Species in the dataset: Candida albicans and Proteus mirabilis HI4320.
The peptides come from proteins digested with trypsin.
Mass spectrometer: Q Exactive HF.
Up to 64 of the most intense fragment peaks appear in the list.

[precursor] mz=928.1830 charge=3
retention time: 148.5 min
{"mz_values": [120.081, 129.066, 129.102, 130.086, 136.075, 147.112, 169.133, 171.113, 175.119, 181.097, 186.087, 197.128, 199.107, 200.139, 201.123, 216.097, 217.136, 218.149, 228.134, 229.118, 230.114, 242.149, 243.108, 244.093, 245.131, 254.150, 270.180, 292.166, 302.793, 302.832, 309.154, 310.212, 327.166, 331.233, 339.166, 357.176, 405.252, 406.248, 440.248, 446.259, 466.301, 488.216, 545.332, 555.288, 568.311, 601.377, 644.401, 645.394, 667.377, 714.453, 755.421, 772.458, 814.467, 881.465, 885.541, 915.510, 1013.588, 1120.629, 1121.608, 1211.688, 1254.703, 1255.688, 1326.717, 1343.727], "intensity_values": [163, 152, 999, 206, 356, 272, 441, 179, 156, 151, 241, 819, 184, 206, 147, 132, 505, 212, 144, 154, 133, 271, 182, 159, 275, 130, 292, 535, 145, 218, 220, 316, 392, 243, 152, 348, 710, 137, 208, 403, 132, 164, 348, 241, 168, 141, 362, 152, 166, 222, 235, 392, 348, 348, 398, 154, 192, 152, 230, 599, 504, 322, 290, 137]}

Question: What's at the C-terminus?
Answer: It is lysine (K).

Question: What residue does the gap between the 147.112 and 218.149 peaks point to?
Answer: It works out to 71.037, which fits alanine (A) (residue mass 71.037).

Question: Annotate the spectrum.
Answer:
* 147.112 = y1 +K
* 218.149 = y2 +A
* 331.233 = y3 +L
* 446.259 = y4 +D
* 545.332 = y5 +V
* 644.401 = y6 +V
* 772.458 = y7 +Q
* 885.541 = y8 +I
* 1013.588 = y9 +Q
* 1211.688 = y11 +PT
* 1326.717 = y12 +D
* 292.166 = b2 +YK
* 405.252 = b3 +I
* 601.377 = b5 +PV
* 714.453 = b6 +I
* 1343.727 = b14
* 129.102 = y1-18
* 130.086 = y1-17
* 200.139 = y2-18
* 201.123 = y2-17
* 755.421 = y7-17
* 186.087 = int. GGA
* 216.097 = int. TGG
* 243.108 = int. GGQ
* 309.154 = int. PTQ-18
* 310.212 = int. IPV
* 327.166 = int. PTQ
* 357.176 = int. QID
* 440.248 = int. PTQI
* 568.311 = int. PTQIQ
* 667.377 = int. PTQIQV
* 136.075 = immonium Y

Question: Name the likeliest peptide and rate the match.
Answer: YKIPVITTGGAGGQIDPTQIQVVDLAK, 99%

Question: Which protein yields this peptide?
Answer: tRNA threonylcarbamoyladenosine dehydratase (PMI2304, B4F2F2, Proteus mirabilis), residues 145 to 171.

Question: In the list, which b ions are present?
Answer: b2, b3, b5, b6 and b14.